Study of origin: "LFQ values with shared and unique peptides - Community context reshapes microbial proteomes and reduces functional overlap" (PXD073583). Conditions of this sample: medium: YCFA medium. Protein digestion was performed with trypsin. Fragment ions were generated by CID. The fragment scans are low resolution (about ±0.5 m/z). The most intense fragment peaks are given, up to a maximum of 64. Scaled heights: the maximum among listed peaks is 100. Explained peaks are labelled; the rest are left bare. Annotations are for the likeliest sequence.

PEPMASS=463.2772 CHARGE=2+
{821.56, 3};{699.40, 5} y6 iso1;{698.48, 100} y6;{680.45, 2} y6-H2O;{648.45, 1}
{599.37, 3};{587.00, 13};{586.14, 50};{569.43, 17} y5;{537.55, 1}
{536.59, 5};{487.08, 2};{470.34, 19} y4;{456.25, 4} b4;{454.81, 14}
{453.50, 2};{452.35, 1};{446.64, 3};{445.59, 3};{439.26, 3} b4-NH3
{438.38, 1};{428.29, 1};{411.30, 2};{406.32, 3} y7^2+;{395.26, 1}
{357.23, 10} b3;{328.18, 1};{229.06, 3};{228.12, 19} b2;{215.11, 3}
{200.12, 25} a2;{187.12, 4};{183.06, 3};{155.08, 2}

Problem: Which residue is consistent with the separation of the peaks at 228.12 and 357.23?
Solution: The spacing of 129.11 matches glutamate (E), whose residue mass is 129.04.

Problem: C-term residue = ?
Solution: Arginine, R.

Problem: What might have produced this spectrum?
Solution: NIEVPVVR (high, 99%)

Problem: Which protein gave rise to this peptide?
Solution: non-reducing end alpha-L-arabinofuranosidase (SAMN02745229_01022, A0A1M5WEP8, Butyrivibrio fibrisolvens), residues 59 to 66.

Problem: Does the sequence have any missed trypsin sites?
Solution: Zero.

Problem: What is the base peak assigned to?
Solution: The identity of the m/z 698.48 peak is y6: the last 6 residues (EVPVVR), charge 1+.